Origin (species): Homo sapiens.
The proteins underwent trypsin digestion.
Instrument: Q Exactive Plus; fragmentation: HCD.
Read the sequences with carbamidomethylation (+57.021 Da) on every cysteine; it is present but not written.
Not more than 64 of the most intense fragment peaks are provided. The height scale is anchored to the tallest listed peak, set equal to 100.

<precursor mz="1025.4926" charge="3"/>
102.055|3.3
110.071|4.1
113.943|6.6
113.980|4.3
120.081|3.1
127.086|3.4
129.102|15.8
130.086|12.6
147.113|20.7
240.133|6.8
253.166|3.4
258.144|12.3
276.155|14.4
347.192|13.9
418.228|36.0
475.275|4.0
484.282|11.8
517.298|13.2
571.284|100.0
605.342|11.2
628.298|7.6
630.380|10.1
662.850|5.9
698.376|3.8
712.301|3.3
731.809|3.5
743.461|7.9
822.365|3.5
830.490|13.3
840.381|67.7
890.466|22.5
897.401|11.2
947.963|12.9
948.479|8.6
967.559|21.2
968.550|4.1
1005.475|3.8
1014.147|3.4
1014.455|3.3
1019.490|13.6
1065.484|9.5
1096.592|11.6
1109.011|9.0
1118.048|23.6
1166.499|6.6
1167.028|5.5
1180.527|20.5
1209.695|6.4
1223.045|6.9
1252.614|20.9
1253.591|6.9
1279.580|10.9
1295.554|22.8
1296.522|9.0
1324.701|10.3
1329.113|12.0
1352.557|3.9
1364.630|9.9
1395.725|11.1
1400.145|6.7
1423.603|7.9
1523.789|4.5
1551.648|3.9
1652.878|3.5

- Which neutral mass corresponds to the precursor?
  From (m/z − 1.00728) × 3 we get 3073.456 Da.

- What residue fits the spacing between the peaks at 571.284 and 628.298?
  The spacing of 57.014 matches glycine (G), whose residue mass is 57.021.

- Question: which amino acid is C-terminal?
  Lysine [K].

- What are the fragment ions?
  y1 +K at 147.113, y2 +E at 276.155, y3 +A at 347.192, y4 +A at 418.228, y5 +V at 517.298, y6 +L at 630.380, y7 +L at 743.461, y8 +S at 830.490, y9 +H at 967.559, y9++ at 484.282, y10 +E at 1096.592, y11 +L at 1209.695, y11++ at 605.342, y12 +D at 1324.701, y12++ at 662.850, y13 +A at 1395.725, y13++ at 698.376, y14 +Q at 1523.789, y18++ at 890.466, y19++ +D at 947.963, y20++ +D at 1005.475, y23++ +GPA at 1118.048, y26++ +GPD at 1252.614, b5 at 571.284, b6 +G at 628.298, b8 +PD at 840.381, b9 +G at 897.401, b11 +PA at 1065.484, b12 +D at 1180.527, b13 +D at 1295.554, b14 +G at 1352.557, b15 +A at 1423.603, b15++ at 712.301, b17 +GA at 1551.648, b24++ at 1166.499, b25++ +L at 1223.045, b26++ +L at 1279.580, b27++ +V at 1329.113, b28++ +A at 1364.630, b29++ +A at 1400.145, y1-H2O at 129.102, y1-NH3 at 130.086, y2-H2O at 258.144, y9-H2O++ at 475.275, y24-NH3++ at 1167.028, b2-NH3 at 253.166, b2-NH3++ at 127.086, b8-H2O at 822.365, b16-H2O++ at 731.809, precursor-H2O+++ at 1019.490, immonium E at 102.055, immonium H at 110.071

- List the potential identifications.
  LREGDGPDGPADDGAGAQADLEHSLLVAAEK (prob. 0.99)

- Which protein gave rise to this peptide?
  Pro-opiomelanocortin (POMC, P01189), residues 185 to 215.